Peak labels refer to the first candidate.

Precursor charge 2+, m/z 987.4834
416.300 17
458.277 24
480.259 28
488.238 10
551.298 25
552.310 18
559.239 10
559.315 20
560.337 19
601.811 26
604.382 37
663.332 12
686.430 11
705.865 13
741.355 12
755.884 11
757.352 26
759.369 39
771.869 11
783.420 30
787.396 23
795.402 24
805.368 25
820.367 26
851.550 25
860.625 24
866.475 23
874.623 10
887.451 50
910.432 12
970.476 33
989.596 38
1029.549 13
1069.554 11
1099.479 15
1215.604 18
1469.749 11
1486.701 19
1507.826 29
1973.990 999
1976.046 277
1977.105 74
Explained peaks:
y5+: 604.382
y7+: 866.475
y8+: 1029.549
y9+: 1215.604
y13++: 787.396
b5+: 488.238
b8+: 759.369
b8-H2O+: 741.355
b14-H2O++: 805.368
Sequences that fit:
1. TVAESVGDWYFDRTTVK, 90%
Monoisotopic mass: 1972.9531 Da | Explained intensity: 9% | Measured neutral mass: 1972.952 Da

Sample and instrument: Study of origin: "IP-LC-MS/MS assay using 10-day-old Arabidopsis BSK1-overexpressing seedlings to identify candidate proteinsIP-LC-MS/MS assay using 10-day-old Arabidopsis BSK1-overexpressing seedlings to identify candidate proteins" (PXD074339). Sample organism: Arabidopsis thaliana. Conditions of this sample: material: seedlings; time: 10 days; extract: anti-GFP immunoprecipitation. Protease used: trypsin. The instrument in this experiment was timsTOF Pro; ions were fragmented by CID.